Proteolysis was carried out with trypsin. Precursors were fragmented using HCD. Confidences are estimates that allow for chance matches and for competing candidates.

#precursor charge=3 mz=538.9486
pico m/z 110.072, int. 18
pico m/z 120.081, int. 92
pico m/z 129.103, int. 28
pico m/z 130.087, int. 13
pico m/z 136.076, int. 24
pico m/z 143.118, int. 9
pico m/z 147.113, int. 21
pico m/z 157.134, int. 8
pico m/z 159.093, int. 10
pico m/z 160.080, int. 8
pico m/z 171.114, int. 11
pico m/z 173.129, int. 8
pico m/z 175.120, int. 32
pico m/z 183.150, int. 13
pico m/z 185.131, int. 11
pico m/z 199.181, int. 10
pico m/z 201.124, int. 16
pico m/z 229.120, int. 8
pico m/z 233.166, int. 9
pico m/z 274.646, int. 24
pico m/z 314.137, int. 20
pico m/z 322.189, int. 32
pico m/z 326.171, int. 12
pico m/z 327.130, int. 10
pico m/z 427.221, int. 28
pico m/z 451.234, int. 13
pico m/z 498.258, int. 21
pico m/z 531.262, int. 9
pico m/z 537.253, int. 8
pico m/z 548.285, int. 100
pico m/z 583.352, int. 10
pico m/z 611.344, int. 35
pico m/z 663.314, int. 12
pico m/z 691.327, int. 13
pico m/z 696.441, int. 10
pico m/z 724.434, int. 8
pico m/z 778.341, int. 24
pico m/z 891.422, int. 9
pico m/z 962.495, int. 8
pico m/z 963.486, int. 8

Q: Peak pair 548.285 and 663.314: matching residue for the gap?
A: The interval measures 115.029 and matches aspartate (D), residue mass 115.027.

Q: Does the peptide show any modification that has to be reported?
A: Negative.

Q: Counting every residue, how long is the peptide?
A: Peptide length = 14 residues.

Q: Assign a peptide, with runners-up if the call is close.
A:
- LPTDIALLDDPEFR (prob. 0.99)

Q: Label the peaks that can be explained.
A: imm. F (120.08), internal-IA-CO (157.13), y1 (175.12), a2 (183.15), internal-IA (185.13), internal-DI-CO (201.12), internal-DI (229.12), y4^2+ (274.65), internal-PTD (314.14), y2 (322.19), b4 (427.22), y3 (451.23), internal-PTDIA (498.26), y4-NH3 (531.26), y4 (548.29), a6 (583.35), b6 (611.34), y5 (663.31), b7 (724.43), y6 (778.34), y7 (891.42)

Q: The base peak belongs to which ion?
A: m/z 548.285 is identified as y4, representing the last 4 residues (PEFR), charge 1+.

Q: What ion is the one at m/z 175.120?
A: What appears at m/z 175.120 is y1, namely the last residue (R), charge 1+.

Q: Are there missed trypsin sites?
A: Missed sites: 0.